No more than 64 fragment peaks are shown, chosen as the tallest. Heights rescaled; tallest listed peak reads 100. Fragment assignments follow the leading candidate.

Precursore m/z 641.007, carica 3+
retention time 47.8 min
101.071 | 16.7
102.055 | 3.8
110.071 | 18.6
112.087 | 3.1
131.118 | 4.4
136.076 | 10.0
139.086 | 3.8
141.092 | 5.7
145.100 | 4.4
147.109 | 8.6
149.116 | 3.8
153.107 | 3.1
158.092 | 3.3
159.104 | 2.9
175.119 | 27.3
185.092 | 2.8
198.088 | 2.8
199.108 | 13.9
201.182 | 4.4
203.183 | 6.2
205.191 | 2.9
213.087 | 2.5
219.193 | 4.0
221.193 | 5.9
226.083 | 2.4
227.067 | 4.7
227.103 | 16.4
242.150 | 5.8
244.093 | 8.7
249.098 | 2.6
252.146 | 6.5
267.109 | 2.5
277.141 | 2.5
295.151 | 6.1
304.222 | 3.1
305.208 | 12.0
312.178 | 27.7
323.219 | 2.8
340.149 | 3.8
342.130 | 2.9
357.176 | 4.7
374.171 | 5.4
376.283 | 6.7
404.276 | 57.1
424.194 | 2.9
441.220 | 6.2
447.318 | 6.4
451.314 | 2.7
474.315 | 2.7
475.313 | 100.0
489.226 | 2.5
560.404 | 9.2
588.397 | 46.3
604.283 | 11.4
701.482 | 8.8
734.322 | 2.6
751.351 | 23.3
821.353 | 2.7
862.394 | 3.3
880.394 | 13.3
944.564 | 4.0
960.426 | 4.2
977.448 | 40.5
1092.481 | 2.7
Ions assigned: imm. Q (101.071) | imm. E (102.055) | imm. H (110.071) | imm. R-NH3 (112.087) | imm. Y (136.076) | y1-NH3 (158.092) | y1 (175.119) | int. DP-CO (185.092) | int. PE-CO (199.108) | int. DP (213.087) | int. PE (227.103) | int. LQ (242.150) | int. QD (244.093) | int. EH-H2O (249.098) | int. EH (267.109) | y2-NH3 (295.151) | y2 (312.178) | int. DPE (342.130) | int. LQD (357.176) | int. PEF (374.171) | a1 (376.283) | b1 (404.276) | y3-NH3 (424.194) | y3 (441.220) | a2 (447.318) | b2 (475.313) | y7++ (489.226) | a3 (560.404) | b3 (588.397) | y4 (604.283) | b4 (701.482) | y5-NH3 (734.322) | y5 (751.351) | y6-H2O (862.394) | y6 (880.394) | b6 (944.564) | y7-NH3 (960.426) | y7 (977.448) | y8 (1092.481)
Shortlist:
1. (+304.21)-VAILQDPEFYEHR (prob. 99%)
Modifications: an iTRAQ 8-plex tag on the N-terminus
Monoisotopic mass: 1920.0048 Da
Bonds covered: 12 of 12
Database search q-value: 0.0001
Precursor neutral mass: 1919.999 Da
Order not fixed by the main ion series: none

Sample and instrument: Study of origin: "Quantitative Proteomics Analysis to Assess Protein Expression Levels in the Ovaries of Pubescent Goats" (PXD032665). Species sampled: Capra hircus. Conditions of this sample: strain: Anhui white goat; material: ovary; itraq mix: prepubertal and pubertal ovaries. The sample was digested using trypsin. Note that the instrument was Q Exactive HF.